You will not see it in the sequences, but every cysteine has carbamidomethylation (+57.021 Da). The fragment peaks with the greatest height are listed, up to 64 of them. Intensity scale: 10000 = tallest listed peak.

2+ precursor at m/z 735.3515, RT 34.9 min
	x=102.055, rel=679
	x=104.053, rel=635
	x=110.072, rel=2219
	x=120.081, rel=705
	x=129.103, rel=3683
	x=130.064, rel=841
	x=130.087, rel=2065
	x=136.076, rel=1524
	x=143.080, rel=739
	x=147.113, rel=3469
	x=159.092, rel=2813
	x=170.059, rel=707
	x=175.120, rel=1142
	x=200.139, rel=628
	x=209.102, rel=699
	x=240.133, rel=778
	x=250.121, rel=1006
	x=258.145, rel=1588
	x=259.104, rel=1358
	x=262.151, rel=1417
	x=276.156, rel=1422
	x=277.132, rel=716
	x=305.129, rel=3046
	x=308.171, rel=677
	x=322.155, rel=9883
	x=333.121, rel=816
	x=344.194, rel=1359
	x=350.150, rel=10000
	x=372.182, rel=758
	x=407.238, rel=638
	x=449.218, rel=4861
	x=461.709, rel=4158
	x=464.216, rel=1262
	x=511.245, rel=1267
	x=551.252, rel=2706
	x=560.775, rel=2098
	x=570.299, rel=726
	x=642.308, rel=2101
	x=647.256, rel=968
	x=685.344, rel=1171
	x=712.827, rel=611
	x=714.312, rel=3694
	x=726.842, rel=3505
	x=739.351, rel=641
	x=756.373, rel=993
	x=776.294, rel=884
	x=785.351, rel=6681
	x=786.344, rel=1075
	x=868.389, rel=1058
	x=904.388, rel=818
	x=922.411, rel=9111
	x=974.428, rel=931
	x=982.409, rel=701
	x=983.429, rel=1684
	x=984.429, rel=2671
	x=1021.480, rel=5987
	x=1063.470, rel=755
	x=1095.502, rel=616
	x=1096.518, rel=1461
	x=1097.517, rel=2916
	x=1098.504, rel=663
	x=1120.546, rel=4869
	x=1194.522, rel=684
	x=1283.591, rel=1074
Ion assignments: 147.113 [y1 +K] | 276.156 [y2 +E] | 464.216 [y4 +GM] | 551.252 [y5 +S] | 714.312 [y6 +Y] | 785.351 [y7 +A] | 922.411 [y8 +H] | 461.709 [y8++] | 1021.480 [y9 +V] | 511.245 [y9++] | 1120.546 [y10 +V] | 560.775 [y10++] | 642.308 [y11++ +Y] | 350.150 [b2 +WY] | 449.218 [b3 +V] | 685.344 [b5 +VH] | 756.373 [b6 +A] | 129.103 [y1-H2O] | 130.087 [y1-NH3] | 258.145 [y2-H2O] | 904.388 [y8-H2O] | 322.155 [a2] | 726.842 [precursor-NH3++] | 209.102 [int. HA] | 308.171 [int. VHA] | 407.238 [int. VVHA] | 102.055 [E immonium] | 104.053 [M immonium] | 110.072 [H immonium] | 136.076 [Y immonium] | 159.092 [W immonium]
Best match: WYVVHAYSGMEK
Chance of being right: 0.99
Also possible: none in contention
Mods: none
Monoisotopic mass: 1468.6809 Da
Error: +5.1 ppm
Explained intensity: 73%
Bonds covered: 10 of 11

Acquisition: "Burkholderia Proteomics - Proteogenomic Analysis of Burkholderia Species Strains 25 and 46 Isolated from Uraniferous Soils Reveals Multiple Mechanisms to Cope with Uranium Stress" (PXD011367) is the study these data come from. The sample is from Burkholderia sp. H5.7(2011). Sample details: strain: SRS-46; genome: SAMN08567954; material: cells; treatment: uranyl nitrate; dose: 1000 µM uranium; time: 1 day; medium: 4 M medium with 0.04% yeast extract. The proteins underwent trypsin digestion. Instrument for these spectra: Q Exactive.